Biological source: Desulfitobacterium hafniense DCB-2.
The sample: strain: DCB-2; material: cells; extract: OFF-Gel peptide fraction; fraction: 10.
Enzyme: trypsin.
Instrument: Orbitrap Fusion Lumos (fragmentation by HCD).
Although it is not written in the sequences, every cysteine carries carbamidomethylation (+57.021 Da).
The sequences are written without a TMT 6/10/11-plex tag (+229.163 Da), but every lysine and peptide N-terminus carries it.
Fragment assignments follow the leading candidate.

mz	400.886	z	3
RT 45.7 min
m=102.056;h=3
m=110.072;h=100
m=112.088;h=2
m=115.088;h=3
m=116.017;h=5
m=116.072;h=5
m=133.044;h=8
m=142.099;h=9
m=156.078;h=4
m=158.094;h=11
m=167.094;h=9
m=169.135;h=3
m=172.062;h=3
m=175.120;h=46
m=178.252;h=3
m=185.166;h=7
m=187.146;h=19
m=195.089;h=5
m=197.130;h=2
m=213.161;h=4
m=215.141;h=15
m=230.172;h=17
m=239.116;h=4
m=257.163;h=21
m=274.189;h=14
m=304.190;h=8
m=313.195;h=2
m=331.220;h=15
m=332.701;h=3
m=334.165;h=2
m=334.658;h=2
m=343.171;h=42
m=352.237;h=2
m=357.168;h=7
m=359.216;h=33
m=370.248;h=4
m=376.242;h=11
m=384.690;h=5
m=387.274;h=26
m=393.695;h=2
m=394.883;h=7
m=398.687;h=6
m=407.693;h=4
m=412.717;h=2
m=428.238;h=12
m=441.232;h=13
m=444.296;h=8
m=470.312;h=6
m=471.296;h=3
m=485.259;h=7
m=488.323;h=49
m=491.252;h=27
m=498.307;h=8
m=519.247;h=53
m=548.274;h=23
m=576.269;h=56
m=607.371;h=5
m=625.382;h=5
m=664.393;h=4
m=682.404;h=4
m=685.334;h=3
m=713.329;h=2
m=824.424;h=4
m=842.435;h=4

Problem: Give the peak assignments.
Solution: 175.120: y1+ +R, 274.189: y2+ +V, 387.274: y3+ +L, 488.323: y4+ +T, 625.382: y5+ +H, 313.195: y5++, 682.404: y6+ +G, 842.435: y7+ +C, 359.216: b1+ +E, 519.247: b2+ +C, 576.269: b3+ +G, 713.329: b4+ +H, 357.168: b4++, 407.693: b5++ +T, 158.094: y1-NH3+, 257.163: y2-NH3+, 370.248: y3-NH3+, 470.312: y4-H2O+, 471.296: y4-NH3+, 607.371: y5-H2O+, 304.190: y5-H2O++, 664.393: y6-H2O+, 332.701: y6-H2O++, 824.424: y7-H2O+, 412.717: y7-H2O++, 398.687: b5-H2O++, 331.220: a1+, 491.252: a2+, 548.274: a3+, 685.334: a4+, 394.883: p-H2O+++, 167.094: int. GH-CO, 185.166: int. LV-CO, 187.146: int. TL-CO, 195.089: int. GH, 197.130: int. TL-H2O, 213.161: int. LV, 215.141: int. TL, 239.116: int. HT, 102.056: imm. E, 110.072: imm. H, 112.088: imm. R-NH3, 133.044: imm. C(cam), 230.172: intact tag

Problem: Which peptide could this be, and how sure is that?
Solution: ECGHTLVR
Reliability: 99%

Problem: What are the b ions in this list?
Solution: b1, b2, b3, b4 and b5.